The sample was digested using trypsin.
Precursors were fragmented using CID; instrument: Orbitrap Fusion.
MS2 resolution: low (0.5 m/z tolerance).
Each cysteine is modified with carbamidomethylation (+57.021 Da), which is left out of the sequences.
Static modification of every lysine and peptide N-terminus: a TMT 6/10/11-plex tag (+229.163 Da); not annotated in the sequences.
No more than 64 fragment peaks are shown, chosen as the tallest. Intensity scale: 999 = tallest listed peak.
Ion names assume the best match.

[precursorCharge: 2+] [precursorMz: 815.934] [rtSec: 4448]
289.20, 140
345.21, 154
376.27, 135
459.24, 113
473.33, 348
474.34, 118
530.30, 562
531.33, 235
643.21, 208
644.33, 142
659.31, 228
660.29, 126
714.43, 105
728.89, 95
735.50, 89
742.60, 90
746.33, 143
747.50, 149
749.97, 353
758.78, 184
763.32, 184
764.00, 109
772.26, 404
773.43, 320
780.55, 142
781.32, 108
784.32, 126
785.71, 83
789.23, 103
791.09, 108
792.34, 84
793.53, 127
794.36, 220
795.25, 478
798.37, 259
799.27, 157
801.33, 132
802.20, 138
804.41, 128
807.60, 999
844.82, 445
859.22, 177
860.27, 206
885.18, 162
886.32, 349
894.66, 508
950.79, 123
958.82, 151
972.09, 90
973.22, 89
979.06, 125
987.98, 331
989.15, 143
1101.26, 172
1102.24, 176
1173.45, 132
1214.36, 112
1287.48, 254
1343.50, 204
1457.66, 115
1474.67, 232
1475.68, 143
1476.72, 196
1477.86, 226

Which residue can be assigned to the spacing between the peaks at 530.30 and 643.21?
A difference of 112.91 is observed; it matches leucine or isoleucine (L/I), residue mass 113.08.

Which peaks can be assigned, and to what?
289.20 is y2 +NR; 659.31 is y5 +QLE; 746.33 is y6 +S; 859.22 is y7 +L; 345.21 is b1 +D; 459.24 is b2 +N; 530.30 is b3 +A; 643.21 is b4 +L; 772.26 is b5 +E; 660.29 is y5 13C

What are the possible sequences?
DNALELSQLENR (0.99)

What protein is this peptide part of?
Angiopoietin-related protein 2 (ANGPTL2, Q9UKU9), residues 150 to 161.

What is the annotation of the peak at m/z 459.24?
What appears at m/z 459.24 is b2, namely the first 2 residues (DN), charge 1+.

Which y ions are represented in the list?
y2, y5, y6 and y7.

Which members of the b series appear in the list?
b1, b2, b3, b4 and b5.